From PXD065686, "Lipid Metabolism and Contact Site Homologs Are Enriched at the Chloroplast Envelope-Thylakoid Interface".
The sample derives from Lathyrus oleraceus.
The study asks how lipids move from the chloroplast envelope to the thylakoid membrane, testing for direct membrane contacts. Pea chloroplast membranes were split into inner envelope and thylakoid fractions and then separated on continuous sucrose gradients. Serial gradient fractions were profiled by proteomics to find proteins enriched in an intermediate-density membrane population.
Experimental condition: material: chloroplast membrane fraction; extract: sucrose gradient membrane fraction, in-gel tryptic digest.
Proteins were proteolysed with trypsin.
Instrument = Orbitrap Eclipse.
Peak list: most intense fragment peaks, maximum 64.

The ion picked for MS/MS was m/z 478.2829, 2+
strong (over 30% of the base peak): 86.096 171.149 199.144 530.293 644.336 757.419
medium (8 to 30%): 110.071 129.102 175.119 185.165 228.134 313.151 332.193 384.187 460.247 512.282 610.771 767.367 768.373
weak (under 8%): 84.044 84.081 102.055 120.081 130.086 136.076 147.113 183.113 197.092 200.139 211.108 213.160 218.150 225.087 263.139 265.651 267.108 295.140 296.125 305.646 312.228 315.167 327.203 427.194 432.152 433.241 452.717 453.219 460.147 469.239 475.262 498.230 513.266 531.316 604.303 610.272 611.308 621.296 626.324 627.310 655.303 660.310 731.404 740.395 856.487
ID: VVINPTNAK
Confidence in the match: 99%
Alternatives: none
Modified residues: none
Chemical formula: C42H74N12O13
Mass error: +1.5 ppm
Intensity explained: 77%
Cleavages seen: 8 of 8
Species: Pisum sativum
Neutral mass: 954.551 Da
Stretches of unproven order: none
What each peak is: y5 at 530.293 | a2 at 171.149 | y7 at 757.419 | imm. L/I at 86.096 | y6 at 644.336 | b2 at 199.144 | internal-VI-CO at 185.165 | internal-IN at 228.134 | y3 at 332.193 | internal-PTNA at 384.187 | y1-H2O at 129.102 | y5-H2O at 512.282 | internal-NPT at 313.151 | y4 at 433.241 | y6-NH3 at 627.310 | internal-NPT-H2O at 295.140 | y8 at 856.487 | y5-NH3 at 513.266 | imm. K-NH3 at 84.081 | y1 at 147.113 | y2-H2O at 200.139 | y5++ at 265.651 | internal-VI at 213.160 | y6-H2O at 626.324 | y3-NH3 at 315.167 | y1-NH3 at 130.086 | b3 at 312.228 | y2 at 218.150 | internal-NPTN at 427.194 | internal-VIN at 327.203 | y7-NH3 at 740.395